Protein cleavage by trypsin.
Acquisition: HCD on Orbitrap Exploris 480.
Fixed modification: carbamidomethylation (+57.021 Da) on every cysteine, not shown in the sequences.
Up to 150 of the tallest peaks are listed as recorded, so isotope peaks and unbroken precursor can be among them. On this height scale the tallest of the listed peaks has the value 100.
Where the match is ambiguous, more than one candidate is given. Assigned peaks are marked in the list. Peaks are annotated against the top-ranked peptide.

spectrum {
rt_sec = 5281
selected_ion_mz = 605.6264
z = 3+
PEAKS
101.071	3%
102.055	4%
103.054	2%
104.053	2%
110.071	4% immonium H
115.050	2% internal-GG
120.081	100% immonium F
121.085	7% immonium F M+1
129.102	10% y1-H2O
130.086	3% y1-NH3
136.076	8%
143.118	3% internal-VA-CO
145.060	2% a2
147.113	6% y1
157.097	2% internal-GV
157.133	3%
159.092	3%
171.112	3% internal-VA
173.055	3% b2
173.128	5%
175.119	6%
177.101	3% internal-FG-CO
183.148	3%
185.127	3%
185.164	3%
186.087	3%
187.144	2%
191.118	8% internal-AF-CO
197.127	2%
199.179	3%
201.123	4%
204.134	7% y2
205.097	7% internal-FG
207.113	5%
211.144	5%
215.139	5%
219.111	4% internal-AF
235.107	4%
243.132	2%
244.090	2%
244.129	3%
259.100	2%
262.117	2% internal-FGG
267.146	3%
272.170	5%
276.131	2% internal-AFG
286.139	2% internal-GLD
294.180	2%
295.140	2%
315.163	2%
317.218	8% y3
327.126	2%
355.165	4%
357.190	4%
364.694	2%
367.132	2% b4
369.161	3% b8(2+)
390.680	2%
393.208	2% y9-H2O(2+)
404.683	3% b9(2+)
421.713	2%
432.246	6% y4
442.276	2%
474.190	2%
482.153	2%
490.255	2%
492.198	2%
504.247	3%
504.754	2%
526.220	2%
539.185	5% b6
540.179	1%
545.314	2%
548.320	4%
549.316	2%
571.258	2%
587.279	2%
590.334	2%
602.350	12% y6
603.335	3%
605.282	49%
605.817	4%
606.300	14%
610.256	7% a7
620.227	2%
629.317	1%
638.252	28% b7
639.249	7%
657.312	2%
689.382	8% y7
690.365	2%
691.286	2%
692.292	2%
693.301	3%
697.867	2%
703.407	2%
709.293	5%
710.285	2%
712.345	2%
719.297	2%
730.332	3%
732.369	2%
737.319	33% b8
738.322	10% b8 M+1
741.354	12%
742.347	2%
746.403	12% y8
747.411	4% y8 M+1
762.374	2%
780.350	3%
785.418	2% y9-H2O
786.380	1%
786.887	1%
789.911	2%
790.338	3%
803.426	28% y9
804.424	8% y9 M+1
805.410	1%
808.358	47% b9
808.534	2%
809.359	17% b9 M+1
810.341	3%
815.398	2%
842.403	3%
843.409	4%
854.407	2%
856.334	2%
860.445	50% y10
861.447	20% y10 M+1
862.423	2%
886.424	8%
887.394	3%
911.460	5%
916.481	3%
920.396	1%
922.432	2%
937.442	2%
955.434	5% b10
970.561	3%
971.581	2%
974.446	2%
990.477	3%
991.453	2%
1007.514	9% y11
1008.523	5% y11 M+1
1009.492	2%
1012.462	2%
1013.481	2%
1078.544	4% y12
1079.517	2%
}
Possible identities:
* DGGHDGVVAFGGGSGLDLGK - secure
Modifications: none
Molecular formula: C77H119N23O28
Calculated monoisotopic mass: 1813.8595 Da
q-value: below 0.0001
Neutral mass: 1813.857 Da
Order taken from the database: D1-G2, G3-H4, D5-G6, G15-L16